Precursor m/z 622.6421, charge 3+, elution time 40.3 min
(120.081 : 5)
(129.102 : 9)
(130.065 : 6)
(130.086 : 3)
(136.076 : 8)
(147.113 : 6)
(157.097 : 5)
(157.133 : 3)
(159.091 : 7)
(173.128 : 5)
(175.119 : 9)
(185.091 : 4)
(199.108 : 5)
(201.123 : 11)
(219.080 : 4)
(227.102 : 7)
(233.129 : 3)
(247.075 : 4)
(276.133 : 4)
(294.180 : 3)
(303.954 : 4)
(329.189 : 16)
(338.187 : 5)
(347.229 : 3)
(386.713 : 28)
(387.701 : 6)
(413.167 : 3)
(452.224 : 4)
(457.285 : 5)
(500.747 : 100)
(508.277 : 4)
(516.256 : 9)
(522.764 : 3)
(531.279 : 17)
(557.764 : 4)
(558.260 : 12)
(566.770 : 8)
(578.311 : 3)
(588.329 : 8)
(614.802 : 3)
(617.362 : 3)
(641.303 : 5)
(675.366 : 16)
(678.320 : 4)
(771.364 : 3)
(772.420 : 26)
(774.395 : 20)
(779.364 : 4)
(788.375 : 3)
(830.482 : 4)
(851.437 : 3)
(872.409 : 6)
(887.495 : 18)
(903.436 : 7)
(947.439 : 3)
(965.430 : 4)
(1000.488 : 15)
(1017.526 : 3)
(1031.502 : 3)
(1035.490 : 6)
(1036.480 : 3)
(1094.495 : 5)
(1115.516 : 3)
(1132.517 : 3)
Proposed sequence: SPDGAHLTWEPPSVTSGK (very strong)
Modifications: none | Molecular formula: C82H124N22O28 | Share of listed intensity explained: 25% | Cleavages seen: 8 of 17 | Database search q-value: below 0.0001 | Residues the ladder does not order: S1-P2, D3-L7, W9-E10, S13-T15, S16-G17
Annotated peaks: [(129.102, "y1-H2O"), (130.086, "y1-NH3"), (147.113, "y1"), (157.097, "a2"), (159.091, "imm. W"), (185.091, "b2"), (338.187, "y7²⁺"), (386.713, "y8²⁺"), (578.311, "y6"), (675.366, "y7"), (678.320, "b7"), (772.420, "y8"), (779.364, "b8"), (788.375, "b15²⁺"), (947.439, "b9-H2O"), (1094.495, "b10")]

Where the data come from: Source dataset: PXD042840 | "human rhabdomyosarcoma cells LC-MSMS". The sample derives from Homo sapiens. Conditions of this sample: strain: RD cell line; EV-A71 strain H; material: cells; medium: DMEM with 2% FBS; treatment: EV-A71 infection + Pien Tze Huang; dose: 20 µg/mL Pien Tze Huang; MOI 0.01; time: 24 h. Cleaved with trypsin. Spectra were recorded on Q Exactive HF using HCD fragmentation.